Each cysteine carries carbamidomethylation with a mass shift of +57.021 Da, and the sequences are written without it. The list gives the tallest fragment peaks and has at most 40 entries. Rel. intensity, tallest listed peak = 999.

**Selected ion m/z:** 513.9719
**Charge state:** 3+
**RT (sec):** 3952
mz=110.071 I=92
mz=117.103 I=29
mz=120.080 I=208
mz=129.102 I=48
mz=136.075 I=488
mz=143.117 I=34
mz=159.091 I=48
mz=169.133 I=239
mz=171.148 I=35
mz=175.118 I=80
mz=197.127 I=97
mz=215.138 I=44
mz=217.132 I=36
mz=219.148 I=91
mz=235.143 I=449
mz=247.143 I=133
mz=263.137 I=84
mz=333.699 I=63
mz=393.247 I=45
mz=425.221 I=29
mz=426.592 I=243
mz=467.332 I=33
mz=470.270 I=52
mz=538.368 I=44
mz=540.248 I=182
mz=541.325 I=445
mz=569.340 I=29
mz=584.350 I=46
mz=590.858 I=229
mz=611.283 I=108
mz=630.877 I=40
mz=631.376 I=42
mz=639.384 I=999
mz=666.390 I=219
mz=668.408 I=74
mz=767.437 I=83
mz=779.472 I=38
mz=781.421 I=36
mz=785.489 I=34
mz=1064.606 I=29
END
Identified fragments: Y immonium 136.075 | VP-CO internal 169.133 | y1+ 175.118 | VP internal 197.127 | a2+ 235.143 | b2+ 263.137 | y11+++ 426.592 | y9++ 541.325 | y10++ 590.858 | y11-NH3++ 630.877 | y11-NH3++ isotope 631.376 | y11++ 639.384 | y6-NH3+ 781.421 | y9-NH3+ 1064.606
Interpretation: YVPVGLLERLPQR
Probability correct: 90%
Modified residues: none
Chemical formula: C71H118N20O18
Taxon: Homo sapiens
Precursor neutral mass: 1538.894 Da
Order not fixed by the main ion series: Y1-V2, G5-Q12

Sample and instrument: organism=Homo sapiens. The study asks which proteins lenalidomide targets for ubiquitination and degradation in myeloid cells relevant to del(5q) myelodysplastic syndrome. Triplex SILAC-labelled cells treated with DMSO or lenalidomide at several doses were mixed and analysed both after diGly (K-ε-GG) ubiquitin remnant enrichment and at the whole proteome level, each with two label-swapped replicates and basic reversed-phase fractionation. Digest: trypsin. Fragmentation was done with HCD.